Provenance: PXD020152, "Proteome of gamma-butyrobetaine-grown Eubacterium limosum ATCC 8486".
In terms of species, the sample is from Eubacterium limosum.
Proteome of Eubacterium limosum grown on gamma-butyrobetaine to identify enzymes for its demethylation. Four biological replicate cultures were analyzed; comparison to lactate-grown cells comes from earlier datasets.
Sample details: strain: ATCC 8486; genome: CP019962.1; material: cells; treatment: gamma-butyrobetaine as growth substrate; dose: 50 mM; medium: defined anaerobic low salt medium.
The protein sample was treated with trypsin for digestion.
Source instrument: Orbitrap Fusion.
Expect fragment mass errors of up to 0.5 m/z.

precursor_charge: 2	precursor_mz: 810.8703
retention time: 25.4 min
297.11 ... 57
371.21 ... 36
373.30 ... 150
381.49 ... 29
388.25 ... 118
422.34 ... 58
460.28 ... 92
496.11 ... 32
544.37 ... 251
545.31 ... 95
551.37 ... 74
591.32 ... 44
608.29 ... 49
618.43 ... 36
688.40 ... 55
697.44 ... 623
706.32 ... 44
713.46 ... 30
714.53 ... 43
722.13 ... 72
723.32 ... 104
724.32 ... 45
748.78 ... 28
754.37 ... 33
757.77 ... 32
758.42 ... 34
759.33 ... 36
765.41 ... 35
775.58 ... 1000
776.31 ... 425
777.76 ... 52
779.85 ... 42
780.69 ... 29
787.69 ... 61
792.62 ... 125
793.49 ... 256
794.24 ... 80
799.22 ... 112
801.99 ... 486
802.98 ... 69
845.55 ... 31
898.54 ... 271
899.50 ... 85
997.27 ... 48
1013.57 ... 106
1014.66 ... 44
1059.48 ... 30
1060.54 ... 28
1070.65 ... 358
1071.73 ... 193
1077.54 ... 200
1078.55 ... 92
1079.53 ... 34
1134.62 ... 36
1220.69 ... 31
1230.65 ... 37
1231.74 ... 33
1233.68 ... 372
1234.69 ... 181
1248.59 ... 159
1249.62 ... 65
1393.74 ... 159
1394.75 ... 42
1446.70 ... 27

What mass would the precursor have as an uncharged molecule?
M = (m/z − 1.00728) × 2 = 1619.726 Da.

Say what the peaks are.
371.21 -> b3-NH3 | 373.30 -> y3 | 388.25 -> b3 | 544.37 -> y5 | 545.31 -> y5 isotope | 551.37 -> b4 | 591.32 -> b5-NH3 | 608.29 -> b5 | 697.44 -> y13++ | 706.32 -> b6-NH3 | 714.53 -> y7 | 723.32 -> b6 | 724.32 -> b6 isotope | 793.49 -> y8-H2O | 801.99 -> prec-H2O++ | 898.54 -> y9 | 899.50 -> y9 isotope | 1013.57 -> y10 | 1014.66 -> y10 isotope | 1059.48 -> b10-H2O | 1070.65 -> y11 | 1071.73 -> y11 isotope | 1077.54 -> b10 | 1078.55 -> b10 isotope | 1134.62 -> b11 | 1220.69 -> a12 | 1230.65 -> b12-H2O | 1231.74 -> b12-H2O isotope | 1233.68 -> y12 | 1234.69 -> y12 isotope | 1248.59 -> b12 | 1249.62 -> b12 isotope | 1393.74 -> y13 | 1394.75 -> y13 isotope | 1446.70 -> a14

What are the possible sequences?
1. NLC(cam)YGDSPGIGNPEK (confident, 99%)

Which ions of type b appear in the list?
b3, b4, b5, b6, b10, b11 and b12.